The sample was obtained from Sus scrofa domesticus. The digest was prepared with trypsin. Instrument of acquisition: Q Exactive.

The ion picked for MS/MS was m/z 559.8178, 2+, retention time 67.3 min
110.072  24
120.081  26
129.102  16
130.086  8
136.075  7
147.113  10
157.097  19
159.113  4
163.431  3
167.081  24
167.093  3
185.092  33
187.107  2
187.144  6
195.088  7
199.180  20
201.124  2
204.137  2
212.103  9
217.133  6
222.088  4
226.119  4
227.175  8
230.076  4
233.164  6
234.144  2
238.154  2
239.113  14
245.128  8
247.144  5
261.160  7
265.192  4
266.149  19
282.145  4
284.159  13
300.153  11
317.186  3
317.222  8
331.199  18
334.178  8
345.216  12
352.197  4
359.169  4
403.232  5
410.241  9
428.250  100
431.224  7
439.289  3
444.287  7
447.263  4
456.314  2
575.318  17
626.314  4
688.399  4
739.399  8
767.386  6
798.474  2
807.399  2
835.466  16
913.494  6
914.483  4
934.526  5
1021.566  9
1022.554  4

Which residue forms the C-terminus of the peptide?
That is lysine (K).

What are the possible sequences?
PSVFIFPPSK (prob. 0.99)

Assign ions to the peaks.
m/z 120.081: F immonium
m/z 129.102: y1-H2O
m/z 130.086: y1-NH3
m/z 147.113: y1
m/z 157.097: a2
m/z 159.113: int. SV-CO
m/z 167.081: b2-H2O
m/z 185.092: b2
m/z 187.107: int. SV
m/z 217.133: int. FP-CO
m/z 233.164: int. FI-CO
m/z 234.144: y2
m/z 245.128: int. FP
m/z 247.144: int. VF
m/z 261.160: int. FI
m/z 266.149: b3-H2O
m/z 282.145: int. PPS
m/z 284.159: b3
m/z 331.199: y3
m/z 403.232: a4
m/z 410.241: y4-H2O
m/z 428.250: y4
m/z 431.224: b4
m/z 575.318: y5
m/z 688.399: y6
m/z 835.466: y7
m/z 934.526: y8
m/z 1021.566: y9